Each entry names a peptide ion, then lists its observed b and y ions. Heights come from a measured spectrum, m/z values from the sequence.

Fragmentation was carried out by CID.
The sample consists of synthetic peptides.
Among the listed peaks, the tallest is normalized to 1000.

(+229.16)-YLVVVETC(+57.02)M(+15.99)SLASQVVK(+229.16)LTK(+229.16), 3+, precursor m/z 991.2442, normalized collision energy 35
'376.28' '20' = y1
'393.23' '20' = b1
'477.32' '10' = y2
'506.32' '20' = b2
'590.41' '10' = y3
'605.39' '40' = b3
'680.95' '10' = y8++
'704.45' '30' = b4
'716.47' '10' = y9++
'803.52' '40' = b5
'890.04' '10' = y12++
'932.57' '30' = b6
'947.67' '30' = y4
'970.06' '1000' = y13++
'1020.58' '20' = y14++
'1033.61' '10' = b7
'1046.73' '20' = y5
'1085.10' '30' = y15++
'1134.64' '40' = y16++
'1184.17' '40' = y17++
'1191.66' '20' = b17++
'1233.71' '10' = y18++
'1248.20' '20' = b18++
'1290.25' '30' = y19++
'1298.73' '20' = b19++
'1360.89' '20' = y8
'1431.93' '10' = y9

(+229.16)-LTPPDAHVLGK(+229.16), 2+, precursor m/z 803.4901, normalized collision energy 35
'343.25' '280' = b1
'376.28' '110' = y1
'391.76' '10' = y5++
'427.28' '20' = y6++
'433.30' '230' = y2
'444.30' '530' = b2
'481.27' '20' = b7++
'530.80' '20' = b8++
'533.32' '40' = y8++
'546.38' '350' = y3
'581.84' '480' = y9++
'632.37' '160' = y10++
'645.45' '180' = y4
'753.43' '760' = b5
'782.51' '170' = y5
'824.47' '80' = b6
'853.55' '900' = y6
'961.53' '120' = b7
'968.57' '80' = y7
'1060.60' '140' = b8
'1065.63' '150' = y8
'1162.68' '1000' = y9
'1173.68' '110' = b9
'1230.70' '60' = b10
'1263.73' '250' = y10

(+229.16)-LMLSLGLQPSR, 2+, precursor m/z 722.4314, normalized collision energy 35
'343.25' '580' = b1
'359.20' '220' = y3
'385.73' '30' = y7++
'474.29' '540' = b2
'487.26' '80' = y4
'587.38' '480' = b3
'600.35' '80' = y5
'657.37' '490' = y6
'674.41' '410' = b4
'770.45' '310' = y7
'787.49' '210' = b5
'844.52' '470' = b6
'857.48' '670' = y8
'957.60' '400' = b7
'970.57' '650' = y9
'1085.66' '740' = b8
'1101.61' '1000' = y10
'1269.74' '100' = b10

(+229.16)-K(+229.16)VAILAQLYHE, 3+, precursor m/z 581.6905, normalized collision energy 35
'285.12' '130' = y2
'294.22' '10' = b1++
'343.75' '20' = b2++
'379.27' '60' = b3++
'435.81' '60' = b4++
'448.18' '30' = y3
'492.35' '120' = b5++
'493.77' '10' = y8++
'527.87' '140' = b6++
'529.29' '20' = y9++
'561.27' '20' = y4
'591.90' '750' = b7++
'648.44' '1000' = b8++
'729.98' '500' = b9++
'757.53' '10' = b3
'760.36' '20' = y6
'798.51' '10' = b10++
'870.62' '10' = b4
'873.45' '10' = y7
'986.53' '10' = y8
'1054.74' '20' = b6
'1057.57' '10' = y9

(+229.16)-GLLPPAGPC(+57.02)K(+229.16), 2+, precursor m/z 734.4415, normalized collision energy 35
'287.19' '70' = b1
'376.28' '30' = y1
'400.28' '330' = b2
'429.74' '30' = y6++
'478.27' '210' = y7++
'513.36' '620' = b3
'534.81' '10' = y8++
'610.41' '30' = b4
'633.36' '60' = y3
'690.38' '100' = y4
'761.42' '60' = y5
'778.50' '30' = b6
'835.52' '30' = b7
'858.47' '110' = y6
'955.52' '1000' = y7
'1068.61' '80' = y8

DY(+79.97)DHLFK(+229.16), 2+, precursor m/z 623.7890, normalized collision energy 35
'359.06' '20' = b2
'376.28' '350' = y1
'387.25' '200' = y4++
'436.15' '20' = b6++
'444.76' '40' = y5++
'474.09' '60' = b3
'523.34' '1000' = y2
'566.28' '270' = y6++
'611.15' '270' = b4
'636.43' '360' = y3
'724.23' '480' = b5
'773.49' '60' = y4
'871.30' '200' = b6
'888.51' '30' = y5

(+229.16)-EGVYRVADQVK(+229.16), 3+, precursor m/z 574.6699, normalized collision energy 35
'359.21' '40' = b1
'376.28' '200' = y1
'416.23' '20' = b2
'417.74' '110' = b5++
'444.77' '30' = y6++
'467.27' '10' = b6++
'475.34' '100' = y2
'502.79' '40' = b7++
'515.30' '110' = b3
'522.82' '10' = y7++
'560.30' '1000' = b8++
'603.40' '650' = y3
'604.35' '220' = y8++
'624.33' '70' = b9++
'653.89' '10' = y9++
'673.87' '60' = b10++
'678.37' '40' = b4
'682.40' '210' = y10++
'718.43' '60' = y4
'789.47' '50' = y5
'888.54' '40' = y6
'1119.60' '30' = b8

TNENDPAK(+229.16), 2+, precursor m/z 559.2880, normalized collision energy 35
'216.10' '70' = b2
'330.20' '10' = y4++
'345.14' '70' = b3
'376.28' '180' = y1
'447.31' '50' = y2
'451.74' '60' = y6++
'459.18' '80' = b4
'508.76' '40' = y7++
'544.37' '1000' = y3
'574.21' '440' = b5
'659.39' '140' = y4
'742.30' '60' = b7
'773.44' '120' = y5
'902.48' '70' = y6